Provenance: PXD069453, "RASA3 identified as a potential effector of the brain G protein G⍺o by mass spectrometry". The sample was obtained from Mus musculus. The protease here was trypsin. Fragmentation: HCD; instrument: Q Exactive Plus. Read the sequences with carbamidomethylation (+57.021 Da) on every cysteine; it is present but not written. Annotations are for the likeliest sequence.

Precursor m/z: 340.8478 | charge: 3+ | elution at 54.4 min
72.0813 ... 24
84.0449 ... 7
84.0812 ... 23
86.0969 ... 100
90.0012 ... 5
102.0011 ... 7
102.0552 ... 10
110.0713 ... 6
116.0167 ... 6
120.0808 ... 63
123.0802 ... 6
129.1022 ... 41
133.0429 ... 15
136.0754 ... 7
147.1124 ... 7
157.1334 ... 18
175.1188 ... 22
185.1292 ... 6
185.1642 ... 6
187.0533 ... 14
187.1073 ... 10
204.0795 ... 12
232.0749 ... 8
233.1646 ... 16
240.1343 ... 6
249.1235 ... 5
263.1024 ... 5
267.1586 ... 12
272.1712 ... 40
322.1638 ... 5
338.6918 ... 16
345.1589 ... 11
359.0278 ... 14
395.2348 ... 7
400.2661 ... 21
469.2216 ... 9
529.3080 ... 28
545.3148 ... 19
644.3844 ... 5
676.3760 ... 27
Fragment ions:
175.1188	y1
272.1712	y2
400.2661	y3
529.3080	y4
676.3760	y5
338.6918	y5²⁺
395.2348	y6²⁺
232.0749	b2
345.1589	b3
133.0429	a1
204.0795	a2
157.1334	int AL-CO
185.1292	int AL
84.0449	imm(E-H2O)
84.0812	imm(K-NH3)
86.0969	imm(L/I)
102.0552	imm(E)
120.0808	imm(F)
Leading candidate: CALFEKPR, confident
Modifications: only the fixed ones; Monoisotopic mass: 1019.5222 Da; Error: -0.7 ppm; Matched intensity: 65%; Cleavages seen: 6 of 7; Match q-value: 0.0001; From protein: Unconventional myosin-Va (Myo5a, Q99104); Neutral mass: 1019.522 Da; Residues whose order the peaks leave open: C1-A2